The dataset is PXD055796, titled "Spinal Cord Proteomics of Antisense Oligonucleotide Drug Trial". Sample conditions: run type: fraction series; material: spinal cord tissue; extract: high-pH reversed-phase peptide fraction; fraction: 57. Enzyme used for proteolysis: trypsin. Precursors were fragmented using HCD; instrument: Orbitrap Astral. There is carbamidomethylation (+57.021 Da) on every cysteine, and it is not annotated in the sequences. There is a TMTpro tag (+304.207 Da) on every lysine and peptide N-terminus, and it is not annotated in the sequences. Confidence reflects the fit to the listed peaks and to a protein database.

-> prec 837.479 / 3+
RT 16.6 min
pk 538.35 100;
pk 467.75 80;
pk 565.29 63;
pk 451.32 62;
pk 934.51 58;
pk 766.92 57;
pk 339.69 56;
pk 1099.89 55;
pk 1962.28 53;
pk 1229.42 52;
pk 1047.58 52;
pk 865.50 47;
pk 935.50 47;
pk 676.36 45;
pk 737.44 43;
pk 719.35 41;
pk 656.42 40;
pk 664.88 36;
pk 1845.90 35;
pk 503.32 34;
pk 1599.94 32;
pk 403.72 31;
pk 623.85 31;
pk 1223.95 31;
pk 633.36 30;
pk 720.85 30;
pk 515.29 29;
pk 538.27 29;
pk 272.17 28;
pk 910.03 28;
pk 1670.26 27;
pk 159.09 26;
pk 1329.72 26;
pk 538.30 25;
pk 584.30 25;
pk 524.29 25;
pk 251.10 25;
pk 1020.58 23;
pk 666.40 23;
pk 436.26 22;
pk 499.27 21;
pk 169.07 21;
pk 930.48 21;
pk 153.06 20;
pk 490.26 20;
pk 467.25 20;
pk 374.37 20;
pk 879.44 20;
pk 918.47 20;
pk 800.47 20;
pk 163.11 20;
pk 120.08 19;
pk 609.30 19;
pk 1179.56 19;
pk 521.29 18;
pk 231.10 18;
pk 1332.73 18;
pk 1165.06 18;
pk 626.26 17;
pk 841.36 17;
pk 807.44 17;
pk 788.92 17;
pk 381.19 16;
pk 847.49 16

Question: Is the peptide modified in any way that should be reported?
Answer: No.

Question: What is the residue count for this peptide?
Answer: The peptide has 16 residues.

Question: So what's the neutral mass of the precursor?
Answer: Evaluating 3 × (m/z − 1.00728) gives 2509.415 Da.

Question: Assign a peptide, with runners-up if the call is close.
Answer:
1. MELQQLISVWIQAQSK | very strong

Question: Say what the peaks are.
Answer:
159.09 → imm(W)
436.26 → b1
451.32 → y1
538.35 → y2
565.29 → b2
666.40 → y3
737.44 → y4
847.49 → y5-H2O
865.50 → y5
934.51 → b5
1047.58 → b6
1329.72 → b9-NH3

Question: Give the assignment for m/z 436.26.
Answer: The peak at m/z 436.26 comes from b1, that is, the first residue (M), charge 1+.

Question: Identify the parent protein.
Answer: Alpha-catulin (CTNNAL1, Q9UBT7), residues 355 to 370.

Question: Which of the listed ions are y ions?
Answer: y1, y2, y3, y4 and y5.